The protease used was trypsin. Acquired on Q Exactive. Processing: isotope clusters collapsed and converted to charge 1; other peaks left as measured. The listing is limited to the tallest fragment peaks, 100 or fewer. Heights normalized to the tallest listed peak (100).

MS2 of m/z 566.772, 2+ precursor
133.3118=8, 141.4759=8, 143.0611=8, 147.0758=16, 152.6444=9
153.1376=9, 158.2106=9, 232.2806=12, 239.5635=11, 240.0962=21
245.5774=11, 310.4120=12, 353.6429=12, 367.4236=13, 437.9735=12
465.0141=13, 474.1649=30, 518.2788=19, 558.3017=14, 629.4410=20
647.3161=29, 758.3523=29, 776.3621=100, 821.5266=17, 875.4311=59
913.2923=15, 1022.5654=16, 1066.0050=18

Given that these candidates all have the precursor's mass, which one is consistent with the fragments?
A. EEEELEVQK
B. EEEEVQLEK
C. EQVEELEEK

EQVEELEEK (C).

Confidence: confident, 99%
Peak annotations:
- 240.0962: b(2)-H2O
- 518.2788: y(4)
- 647.3161: y(5)
- 758.3523: y(6)-H2O
- 776.3621: y(6)
- 875.4311: y(7)